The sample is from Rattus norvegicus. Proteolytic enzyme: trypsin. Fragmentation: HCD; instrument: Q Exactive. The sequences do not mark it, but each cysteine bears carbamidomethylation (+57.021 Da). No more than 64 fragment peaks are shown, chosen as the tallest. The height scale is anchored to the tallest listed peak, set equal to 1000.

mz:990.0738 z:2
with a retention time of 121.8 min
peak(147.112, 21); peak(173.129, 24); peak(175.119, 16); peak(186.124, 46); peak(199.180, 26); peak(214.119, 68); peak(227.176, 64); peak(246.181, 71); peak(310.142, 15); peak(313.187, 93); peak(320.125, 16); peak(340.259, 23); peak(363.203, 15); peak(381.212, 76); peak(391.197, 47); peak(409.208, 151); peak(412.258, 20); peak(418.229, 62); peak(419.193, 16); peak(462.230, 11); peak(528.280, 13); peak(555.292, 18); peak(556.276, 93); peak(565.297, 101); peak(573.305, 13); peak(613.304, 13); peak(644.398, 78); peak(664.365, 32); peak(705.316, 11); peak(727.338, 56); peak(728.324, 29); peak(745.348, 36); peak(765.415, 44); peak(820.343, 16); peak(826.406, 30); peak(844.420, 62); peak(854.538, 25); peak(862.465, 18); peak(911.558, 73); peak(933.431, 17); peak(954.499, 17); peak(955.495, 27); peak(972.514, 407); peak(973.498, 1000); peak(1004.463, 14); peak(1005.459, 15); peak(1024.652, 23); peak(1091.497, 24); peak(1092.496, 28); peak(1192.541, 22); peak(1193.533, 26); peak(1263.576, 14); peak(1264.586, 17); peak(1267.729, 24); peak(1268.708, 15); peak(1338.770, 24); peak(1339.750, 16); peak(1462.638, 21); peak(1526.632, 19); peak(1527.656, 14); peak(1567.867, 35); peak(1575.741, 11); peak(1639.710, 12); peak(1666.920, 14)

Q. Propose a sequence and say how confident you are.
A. NVVVTQADQLGPLPSTLVK (0.90)

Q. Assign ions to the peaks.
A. y1 147.112, a2 186.124, b2 214.119, y2 246.181, b3 313.187, b4 412.258, y6 644.398, y8 854.538, y9 911.558, b9 955.495, y10 1024.652, y12 1267.729, y13 1338.770, y15 1567.867, y16 1666.920

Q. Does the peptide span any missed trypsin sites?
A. No.

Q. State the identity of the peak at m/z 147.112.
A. The signal at m/z 147.112 is annotated y1: the last residue (K), charge 1+.